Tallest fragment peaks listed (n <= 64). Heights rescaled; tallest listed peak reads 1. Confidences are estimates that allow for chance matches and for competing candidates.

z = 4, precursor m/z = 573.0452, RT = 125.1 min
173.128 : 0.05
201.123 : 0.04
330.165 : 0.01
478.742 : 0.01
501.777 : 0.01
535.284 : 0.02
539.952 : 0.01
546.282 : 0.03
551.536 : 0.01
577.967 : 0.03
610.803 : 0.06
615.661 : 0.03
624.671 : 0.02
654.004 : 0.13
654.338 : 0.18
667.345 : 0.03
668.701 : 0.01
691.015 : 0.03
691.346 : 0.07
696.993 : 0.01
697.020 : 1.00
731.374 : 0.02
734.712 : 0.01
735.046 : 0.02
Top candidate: SLEDLNRQLEQQVEEFRR (confident, 99%)
Chemical formula: C96H157N31O34; Monoisotopic mass: 2288.1509 Da; Mass error: +0.3 ppm; Matched intensity: 91%; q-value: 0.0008; Protein's organism: Mus musculus; Neutral mass: 2288.152 Da; Order not fixed by the main ion series: Q11-R18
Assigned peaks: [(546.282, "y8^2+"), (610.803, "y9^2+"), (667.345, "y10^2+"), (731.374, "y11^2+"), (539.952, "y12^3+"), (577.967, "y13^3+"), (615.661, "y14^3+"), (654.004, "y15^3+"), (697.020, "y16^3+"), (734.712, "y17^3+"), (201.123, "b2"), (330.165, "b3"), (478.742, "b8^2+"), (535.284, "b9^2+"), (173.128, "a2"), (654.338, "y15^3+ iso1"), (735.046, "y17^3+ iso1")]

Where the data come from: The sample was taken from Mus musculus. Sample conditions: material: hippocampal synaptosomes; treatment: DSSO cross-linking. Peptides were produced with trypsin as the protease. MS2 spectra: CID, acquired on LTQ Orbitrap.